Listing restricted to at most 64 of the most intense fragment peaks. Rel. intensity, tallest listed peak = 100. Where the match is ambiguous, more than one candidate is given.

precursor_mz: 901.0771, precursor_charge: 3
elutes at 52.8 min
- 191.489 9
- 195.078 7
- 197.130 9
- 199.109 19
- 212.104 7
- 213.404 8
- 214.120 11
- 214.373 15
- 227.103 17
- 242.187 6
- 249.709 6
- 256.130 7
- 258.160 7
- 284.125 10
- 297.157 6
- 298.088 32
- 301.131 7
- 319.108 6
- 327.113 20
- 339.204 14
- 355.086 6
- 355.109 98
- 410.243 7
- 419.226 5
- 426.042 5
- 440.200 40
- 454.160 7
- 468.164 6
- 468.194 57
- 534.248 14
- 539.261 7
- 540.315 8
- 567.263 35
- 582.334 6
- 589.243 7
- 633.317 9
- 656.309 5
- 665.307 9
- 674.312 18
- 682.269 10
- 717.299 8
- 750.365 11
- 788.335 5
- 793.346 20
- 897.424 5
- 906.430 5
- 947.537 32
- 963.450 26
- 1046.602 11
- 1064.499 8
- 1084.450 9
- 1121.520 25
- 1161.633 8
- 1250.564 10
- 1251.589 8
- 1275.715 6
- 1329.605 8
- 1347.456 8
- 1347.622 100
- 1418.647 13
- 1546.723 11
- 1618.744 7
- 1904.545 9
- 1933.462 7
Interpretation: C(pyrocam)GPGLVC(cam)ASQAAGAAPEGTGLC(cam)VC(cam)AQR
Posterior probability: 70%
Precursor neutral mass: 2700.209 Da
Labelled peaks:
- 534.25: y4
- 633.32: y5
- 793.35: y6
- 906.43: y7
- 963.45: y8
- 1064.50: y9
- 1121.52: y10
- 1250.56: y11
- 1347.62: y12
- 674.31: y12(2+)
- 1418.65: y13
- 1546.72: y15
- 298.09: b3
- 355.11: b4
- 468.19: b5
- 567.26: b6
- 1084.45: b11
- 1329.61: y12-H2O
- 665.31: y12-H2O(2+)
- 327.11: a4
- 440.20: a5
- 199.11: internal PE-CO
- 212.10: internal GPG
- 227.10: internal PE
- 284.13: internal PEG
- 297.16: internal GAAP
- 319.11: internal C(cam)AS

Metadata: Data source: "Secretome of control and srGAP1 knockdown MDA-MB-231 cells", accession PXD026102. Sample from Homo sapiens. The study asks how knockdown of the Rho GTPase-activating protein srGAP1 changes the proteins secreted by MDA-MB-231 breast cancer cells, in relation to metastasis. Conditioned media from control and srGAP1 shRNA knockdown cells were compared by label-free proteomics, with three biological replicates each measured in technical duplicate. The sample: strain: MDA-MB-231; material: conditioned medium (secretome); health: breast cancer; time: 48 h conditioning. Protease used: trypsin. For these measurements the instrument was Q Exactive HF.